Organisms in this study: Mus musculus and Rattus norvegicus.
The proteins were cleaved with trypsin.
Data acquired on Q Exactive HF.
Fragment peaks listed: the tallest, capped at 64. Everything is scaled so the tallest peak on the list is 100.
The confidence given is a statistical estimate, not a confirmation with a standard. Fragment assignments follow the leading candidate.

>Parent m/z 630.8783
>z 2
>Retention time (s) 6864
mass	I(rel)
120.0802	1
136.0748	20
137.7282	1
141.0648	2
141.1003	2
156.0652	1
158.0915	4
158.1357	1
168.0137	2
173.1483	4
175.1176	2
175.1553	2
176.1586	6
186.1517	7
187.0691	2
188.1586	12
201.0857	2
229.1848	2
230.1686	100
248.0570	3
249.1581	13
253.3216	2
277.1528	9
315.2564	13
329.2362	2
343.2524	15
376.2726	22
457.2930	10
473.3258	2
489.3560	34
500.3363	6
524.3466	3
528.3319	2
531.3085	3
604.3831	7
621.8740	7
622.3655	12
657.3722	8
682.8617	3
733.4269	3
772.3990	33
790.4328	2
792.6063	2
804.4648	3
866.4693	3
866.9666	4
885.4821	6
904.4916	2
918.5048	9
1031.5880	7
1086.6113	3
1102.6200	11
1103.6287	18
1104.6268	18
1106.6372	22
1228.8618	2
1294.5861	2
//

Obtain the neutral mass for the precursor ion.
1259.742 Da = 2 × (m/z − 1.00728).

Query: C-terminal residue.
Lysine, K.

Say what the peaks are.
intact tag 230.17, a1 315.26, b1 343.25, y1 376.27, b2 457.29, y2 489.36, a3 500.34, b3 528.33, y3 604.38, precursor-H2O^2 621.87, precursor-NH3^2 622.37, b4 657.37, y4 733.43, b5 772.40, y5 804.46, b6 885.48, y6 918.50

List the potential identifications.
[TMT6plex]-LNAEDIK[TMT6plex] [firm]